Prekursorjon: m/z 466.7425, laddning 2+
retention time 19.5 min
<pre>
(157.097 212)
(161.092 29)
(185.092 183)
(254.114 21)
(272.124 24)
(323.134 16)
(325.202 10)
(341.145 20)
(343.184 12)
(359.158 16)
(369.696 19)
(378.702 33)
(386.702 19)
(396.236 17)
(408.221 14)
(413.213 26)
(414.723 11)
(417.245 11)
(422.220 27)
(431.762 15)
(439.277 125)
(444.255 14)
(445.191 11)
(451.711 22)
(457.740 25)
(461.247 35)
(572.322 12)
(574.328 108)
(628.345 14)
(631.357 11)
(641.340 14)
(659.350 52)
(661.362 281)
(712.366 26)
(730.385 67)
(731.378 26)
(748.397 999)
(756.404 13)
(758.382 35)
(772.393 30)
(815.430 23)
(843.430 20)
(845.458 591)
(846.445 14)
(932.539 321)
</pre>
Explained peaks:
| m/z | ion |
|---|---|
| 157.097 | a2 |
| 161.092 | y2 |
| 185.092 | b2 |
| 254.114 | b3-H2O |
| 272.124 | b3 |
| 341.145 | b4-H2O |
| 343.184 | b7 2+ |
| 359.158 | b4 |
| 386.702 | b8 2+ |
| 413.213 | b9-H2O 2+ |
| 422.220 | b9 2+ |
| 444.255 | int. SSIR |
| 457.740 | precursor-H2O 2+ |
| 461.247 | y5 |
| 574.328 | y6 |
| 628.345 | b6 |
| 661.362 | y7 |
| 730.385 | y8-H2O |
| 731.378 | y8-NH3 |
| 748.397 | y8 |
| 772.393 | b8 |
| 843.430 | b9 |
| 845.458 | y9 |
Peptide: SPSSIRGSAA
Confidence: very strong
PTMs: none
Elemental formula: C37H65N13O15
Monoisotopic mass: 931.4723 Da
Mass error: -2.0 ppm
Explained intensity: 77%
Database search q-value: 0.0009
Protein: Zinc finger MYM-type protein 6 (ZMYM6, O95789)
Location: 397-406
Precursor neutral mass: 931.470 Da
Stretches of unproven order: none

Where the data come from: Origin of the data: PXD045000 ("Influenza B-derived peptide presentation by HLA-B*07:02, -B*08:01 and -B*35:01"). Organism of origin: Homo sapiens. Experimental condition: strain: C1R.B*07:02; material: B-lymphoblastoid cells; genotype: transfected with HLA-B*07:02; treatment: uninfected; extract: HLA class I peptides immunopurified with W6/32 antibody; fraction: pool 4. Protease digestion: not performed. MS instrument: Q Exactive.